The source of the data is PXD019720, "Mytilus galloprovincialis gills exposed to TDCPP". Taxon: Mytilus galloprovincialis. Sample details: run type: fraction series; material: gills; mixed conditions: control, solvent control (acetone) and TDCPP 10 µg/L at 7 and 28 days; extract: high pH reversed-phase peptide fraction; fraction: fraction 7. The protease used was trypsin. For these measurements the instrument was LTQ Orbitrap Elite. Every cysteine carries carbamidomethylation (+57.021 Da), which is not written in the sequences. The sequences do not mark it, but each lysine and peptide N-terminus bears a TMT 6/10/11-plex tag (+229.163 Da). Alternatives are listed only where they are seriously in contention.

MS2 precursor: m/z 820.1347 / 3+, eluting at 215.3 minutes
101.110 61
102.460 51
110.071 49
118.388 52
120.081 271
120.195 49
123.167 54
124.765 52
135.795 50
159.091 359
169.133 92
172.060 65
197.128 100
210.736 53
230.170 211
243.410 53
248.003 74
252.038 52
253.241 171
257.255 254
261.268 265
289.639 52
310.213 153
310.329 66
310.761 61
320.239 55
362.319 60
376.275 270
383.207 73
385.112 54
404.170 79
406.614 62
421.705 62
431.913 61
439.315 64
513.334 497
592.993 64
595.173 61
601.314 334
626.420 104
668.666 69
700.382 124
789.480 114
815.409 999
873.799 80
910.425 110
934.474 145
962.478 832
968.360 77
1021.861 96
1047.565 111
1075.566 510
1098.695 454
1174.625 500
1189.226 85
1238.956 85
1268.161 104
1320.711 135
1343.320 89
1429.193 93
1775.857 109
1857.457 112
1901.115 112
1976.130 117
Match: AGDQVDFIVWPVLYLHK, very strong, 99%
Elemental formula: C113[13C]8H182N24[15N]2O28
Calculated mass: 2457.3826 Da
Precursor mass error: -0.1 ppm
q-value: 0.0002
From protein: Mitochondria-eating protein C-terminal domain-containing protein (MGAL_10B043739, A0A8B6HD22)
Protein's organism: Mytilus galloprovincialis
Ions assigned:
mz,ion
815.409,b6
962.478,b7
1075.566,b8
1174.625,b9
513.334,y2
1098.695,y7
159.091,immonium W
601.314,b4
120.081,immonium F
376.275,y1
230.170,tag ion
310.213,int(PVL)
700.382,b5
789.480,y4
1047.565,a8
626.420,y3
197.128,int(PV)
169.133,int(PV-CO)
383.207,int(VWP)
110.071,immonium H